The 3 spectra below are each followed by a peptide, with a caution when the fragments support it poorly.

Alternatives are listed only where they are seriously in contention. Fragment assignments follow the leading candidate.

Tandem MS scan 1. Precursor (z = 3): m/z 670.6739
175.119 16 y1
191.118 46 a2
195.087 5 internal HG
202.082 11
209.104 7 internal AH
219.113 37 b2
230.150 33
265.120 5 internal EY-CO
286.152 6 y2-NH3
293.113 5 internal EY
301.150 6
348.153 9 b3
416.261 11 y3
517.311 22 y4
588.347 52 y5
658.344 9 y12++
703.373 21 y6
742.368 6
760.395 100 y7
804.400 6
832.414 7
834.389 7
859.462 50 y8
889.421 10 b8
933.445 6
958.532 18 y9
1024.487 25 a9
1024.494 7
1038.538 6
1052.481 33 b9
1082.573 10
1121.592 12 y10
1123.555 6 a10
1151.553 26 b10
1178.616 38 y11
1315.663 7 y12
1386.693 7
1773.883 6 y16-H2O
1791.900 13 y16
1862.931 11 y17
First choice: FAEYLAHGYVVGDATLQR [99%]
Bond coverage: 14 of 17
Protein: RRM domain-containing protein (BJF96_g6630, A0A2J8E3J2)
Neutral mass: 2009.000 Da

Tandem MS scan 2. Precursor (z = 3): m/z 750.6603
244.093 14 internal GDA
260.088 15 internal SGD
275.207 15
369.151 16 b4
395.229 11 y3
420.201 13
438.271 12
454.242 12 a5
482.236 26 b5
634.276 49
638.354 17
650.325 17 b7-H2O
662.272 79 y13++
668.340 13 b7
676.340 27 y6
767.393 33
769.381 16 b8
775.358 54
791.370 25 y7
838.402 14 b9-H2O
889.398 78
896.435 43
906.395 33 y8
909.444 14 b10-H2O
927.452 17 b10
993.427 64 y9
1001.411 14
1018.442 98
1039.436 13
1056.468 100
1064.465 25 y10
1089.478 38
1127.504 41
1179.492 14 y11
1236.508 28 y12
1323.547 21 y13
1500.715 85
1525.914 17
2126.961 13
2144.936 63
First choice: GSSHISVTSASGDASDDGSHFTK [90%]
Bond coverage: 13 of 22
Protein: RRM domain-containing protein (BJF96_g6630, A0A2J8E3J2)
Neutral mass: 2248.959 Da

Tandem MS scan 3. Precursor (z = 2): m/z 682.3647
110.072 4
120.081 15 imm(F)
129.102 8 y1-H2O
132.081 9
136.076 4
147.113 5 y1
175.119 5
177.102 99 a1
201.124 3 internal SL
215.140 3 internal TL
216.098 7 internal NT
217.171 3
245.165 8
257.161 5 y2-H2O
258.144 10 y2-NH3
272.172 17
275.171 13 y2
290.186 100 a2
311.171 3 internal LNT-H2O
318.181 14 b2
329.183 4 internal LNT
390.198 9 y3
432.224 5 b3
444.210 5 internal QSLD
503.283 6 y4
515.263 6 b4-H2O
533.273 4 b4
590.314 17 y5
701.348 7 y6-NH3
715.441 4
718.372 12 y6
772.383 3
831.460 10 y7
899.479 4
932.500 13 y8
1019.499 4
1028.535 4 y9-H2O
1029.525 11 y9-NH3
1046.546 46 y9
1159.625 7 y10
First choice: [+57.0215]-FLNTLQSLDQK [75%] / none of these [25%]
Neutral mass: 1362.715 Da

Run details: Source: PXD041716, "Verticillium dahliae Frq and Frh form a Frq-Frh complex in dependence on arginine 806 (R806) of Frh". The sample analysed here came from Verticillium dahliae JR2. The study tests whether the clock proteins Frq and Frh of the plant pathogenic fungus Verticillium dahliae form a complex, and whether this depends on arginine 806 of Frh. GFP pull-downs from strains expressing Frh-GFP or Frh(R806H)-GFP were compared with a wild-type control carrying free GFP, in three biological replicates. Mycelia grown 2 days in simulated xylem medium in light; GFP-trap pull-down; chloroform-methanol extraction; trypsin digestion with RapiGest; StageTip cleanup; LC-MS/MS on Q Exactive HF (HCD); MaxQuant/Perseus label-free analysis. Digestion was done with trypsin. The peptides were measured on Q Exactive HF. These are deconvoluted peaks, so an ion of higher charge, the precursor included, can appear at its 1+ m/z.